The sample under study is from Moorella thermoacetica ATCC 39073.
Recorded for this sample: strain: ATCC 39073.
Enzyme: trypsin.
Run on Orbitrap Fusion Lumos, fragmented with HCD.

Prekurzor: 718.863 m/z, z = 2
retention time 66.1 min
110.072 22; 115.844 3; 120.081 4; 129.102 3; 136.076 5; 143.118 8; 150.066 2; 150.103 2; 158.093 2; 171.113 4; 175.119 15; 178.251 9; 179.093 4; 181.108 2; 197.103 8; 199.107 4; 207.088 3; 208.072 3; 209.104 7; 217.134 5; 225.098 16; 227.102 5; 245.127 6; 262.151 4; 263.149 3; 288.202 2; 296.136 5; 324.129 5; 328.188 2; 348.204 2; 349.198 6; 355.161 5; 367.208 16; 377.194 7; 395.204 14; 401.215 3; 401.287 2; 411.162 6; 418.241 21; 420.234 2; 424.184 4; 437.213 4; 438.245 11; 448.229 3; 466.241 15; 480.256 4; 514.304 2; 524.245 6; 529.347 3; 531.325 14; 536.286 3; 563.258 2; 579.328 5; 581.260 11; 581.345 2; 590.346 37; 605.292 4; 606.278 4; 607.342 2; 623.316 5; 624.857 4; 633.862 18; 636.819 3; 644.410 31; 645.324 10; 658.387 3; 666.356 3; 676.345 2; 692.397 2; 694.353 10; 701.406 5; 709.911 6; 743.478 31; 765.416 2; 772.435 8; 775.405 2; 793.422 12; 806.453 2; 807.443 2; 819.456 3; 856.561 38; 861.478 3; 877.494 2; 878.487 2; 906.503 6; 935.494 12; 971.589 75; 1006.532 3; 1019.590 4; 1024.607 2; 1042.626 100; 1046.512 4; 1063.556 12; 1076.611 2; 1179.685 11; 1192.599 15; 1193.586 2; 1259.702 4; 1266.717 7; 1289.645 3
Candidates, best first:
* FPEQYNEQLLR: good
Modified residues: none; Chemical formula: C65H97N17O20; Intensity explained: 13%; Bonds covered: 10 of 10; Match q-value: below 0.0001; Neutral mass: 1435.711 Da
Ions assigned: y1 at 175.119, y9 at 1192.599, y7 at 935.494, y8 at 1063.556, y10²⁺ at 645.324, y6 at 772.435, b2 at 245.127, a2 at 217.134, imm. Y at 136.076, imm. F at 120.081, y8-NH3 at 1046.512, y10-NH3²⁺ at 636.819, y5 at 658.387, y4 at 529.347, y10 at 1289.645, y1-NH3 at 158.093, y2 at 288.202, y3 at 401.287